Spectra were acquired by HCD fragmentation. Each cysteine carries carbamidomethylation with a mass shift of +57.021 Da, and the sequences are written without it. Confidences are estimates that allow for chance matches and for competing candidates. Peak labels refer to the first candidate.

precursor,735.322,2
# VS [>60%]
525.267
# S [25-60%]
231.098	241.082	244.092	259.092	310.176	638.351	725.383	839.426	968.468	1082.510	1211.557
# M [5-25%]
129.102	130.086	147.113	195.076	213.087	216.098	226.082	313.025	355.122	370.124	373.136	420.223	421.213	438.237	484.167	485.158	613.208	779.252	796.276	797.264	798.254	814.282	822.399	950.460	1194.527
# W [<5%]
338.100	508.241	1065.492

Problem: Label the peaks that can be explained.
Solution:
147.113 y1 +K
310.176 y2 +Y
438.237 y3 +Q
525.267 y4 +S
638.351 y5 +I
725.383 y6 +S
839.426 y7 +N
968.468 y8 +E
1082.510 y9 +N
1211.557 y10 +E
259.092 b2 +EE
129.102 y1-H2O
130.086 y1-NH3
420.223 y3-H2O
421.213 y3-NH3
508.241 y4-NH3
822.399 y7-NH3
950.460 y8-H2O
1065.492 y9-NH3
1194.527 y10-NH3
241.082 b2-H2O
370.124 b3-H2O
484.167 b4-H2O
613.208 b5-H2O
814.282 b7-H2O
231.098 a2
216.098 internal SQ
226.082 internal EN-H2O
244.092 internal EN
355.122 internal EEN-H2O
373.136 internal EEN

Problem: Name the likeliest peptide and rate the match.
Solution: EEENENSISQYK
Probability correct: 99%
Runners-up: nothing close

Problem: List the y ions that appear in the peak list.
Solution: y1, y2, y3, y4, y5, y6, y7, y8, y9 and y10.

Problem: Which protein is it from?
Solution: Small ribosomal subunit protein mS35 (MRPS35, P82673), residues 302 to 313.

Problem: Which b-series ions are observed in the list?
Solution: b2.